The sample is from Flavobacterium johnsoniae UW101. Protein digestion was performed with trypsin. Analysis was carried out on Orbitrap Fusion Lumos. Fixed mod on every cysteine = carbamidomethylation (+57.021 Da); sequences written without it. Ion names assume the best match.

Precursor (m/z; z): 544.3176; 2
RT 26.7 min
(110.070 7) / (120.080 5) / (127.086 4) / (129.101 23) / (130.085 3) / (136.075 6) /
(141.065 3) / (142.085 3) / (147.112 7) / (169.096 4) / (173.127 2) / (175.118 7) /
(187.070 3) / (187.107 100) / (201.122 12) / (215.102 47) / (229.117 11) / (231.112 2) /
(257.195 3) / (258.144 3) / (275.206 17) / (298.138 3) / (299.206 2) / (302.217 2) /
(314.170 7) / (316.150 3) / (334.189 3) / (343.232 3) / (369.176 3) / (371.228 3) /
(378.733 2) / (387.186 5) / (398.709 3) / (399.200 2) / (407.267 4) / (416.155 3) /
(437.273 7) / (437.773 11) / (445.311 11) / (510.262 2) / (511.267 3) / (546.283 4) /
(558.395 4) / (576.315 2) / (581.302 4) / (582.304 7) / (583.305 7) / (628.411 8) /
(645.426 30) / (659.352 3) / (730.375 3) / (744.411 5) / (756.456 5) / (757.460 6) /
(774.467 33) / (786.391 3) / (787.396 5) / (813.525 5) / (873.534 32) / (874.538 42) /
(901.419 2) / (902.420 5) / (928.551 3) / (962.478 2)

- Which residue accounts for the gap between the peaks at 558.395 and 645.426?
  The two peaks differ by 87.031; this matches serine (S), residue mass 87.032.

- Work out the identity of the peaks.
  147.112 → y1+
275.206 → y2+
445.311 → y4+
558.395 → y5+
645.426 → y6+
774.467 → y7+
873.534 → y8+
437.273 → y8++
215.102 → b2+
314.170 → b3+
129.101 → y1-H2O+
130.085 → y1-NH3+
257.195 → y2-H2O+
756.456 → y7-H2O+
378.733 → y7-H2O++
187.107 → a2+
173.127 → int SI-CO
201.122 → int SI
229.117 → int VE
258.144 → int SIG
298.138 → int VES-H2O
299.206 → int GIK
316.150 → int VES
371.228 → int SIGI
387.186 → int ESIG

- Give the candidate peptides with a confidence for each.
  DVVESIGIKK (confident, 99%)

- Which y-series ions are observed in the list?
  y1, y2, y4, y5, y6, y7 and y8.